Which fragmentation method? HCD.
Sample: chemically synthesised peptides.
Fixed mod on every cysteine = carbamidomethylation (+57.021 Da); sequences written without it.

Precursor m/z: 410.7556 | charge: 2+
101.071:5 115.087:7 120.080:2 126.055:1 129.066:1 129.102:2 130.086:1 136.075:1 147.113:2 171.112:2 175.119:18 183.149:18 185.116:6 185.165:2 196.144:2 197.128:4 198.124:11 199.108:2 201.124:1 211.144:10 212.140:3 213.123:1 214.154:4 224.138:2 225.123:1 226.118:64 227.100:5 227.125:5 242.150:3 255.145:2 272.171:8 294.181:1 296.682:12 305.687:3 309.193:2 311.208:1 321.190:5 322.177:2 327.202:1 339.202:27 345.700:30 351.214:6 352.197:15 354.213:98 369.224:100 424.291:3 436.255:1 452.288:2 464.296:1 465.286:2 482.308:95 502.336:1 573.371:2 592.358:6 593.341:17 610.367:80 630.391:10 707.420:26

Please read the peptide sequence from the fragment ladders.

The uncharged mass of the precursor at m/z 410.7556 (2+) is 819.497 Da.

y ladder as read from the C-terminus, with water plus a proton (19.018) as the base:
y1 175.119: +156.101 = R
y2 272.171: +97.052 = P
y3 369.224: +97.053 = P
y4 482.308: +113.084 = L/I
y5 610.367: +128.059 = Q
y6 707.420: +97.053 = P
Subtracting the last y ion from MH+: 113.08 = L/I

The b ladder begins at 1.007 (a proton) and is read from the N-terminus:
b2 211.144: +210.137 = a gap, perhaps L/I + P
b3 339.202: +128.058 = Q
b4 452.288: +113.086 = L/I
Remaining mass between the last b ion and MH+ - H2O: 350.21 = a stretch of undetermined residues

With a calculated mass of 819.497 Da, LPQLPPR is the matched peptide. The mass differences alone cannot distinguish L from I.

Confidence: confident, 99%
Marked peaks: 101.071 (imm. Q); 175.119 (y1); 183.149 (a2); 198.124 (int(PQ-CO)); 211.144 (b2); 214.154 (int(QL-CO)); 226.118 (int(PQ)); 242.150 (int(QL)); 255.145 (y2-NH3); 272.171 (y2); 305.687 (y5^2); 311.208 (a3); 321.190 (b3-H2O); 322.177 (b3-NH3); 339.202 (b3); 345.700 (y6-NH3^2); 351.214 (y3-H2O); 352.197 (y3-NH3); 354.213 (y6^2); 369.224 (y3); 424.291 (a4); 436.255 (int(PQLP)); 452.288 (b4); 464.296 (y4-H2O); 465.286 (y4-NH3); 482.308 (y4); 593.341 (y5-NH3); 610.367 (y5); 707.420 (y6)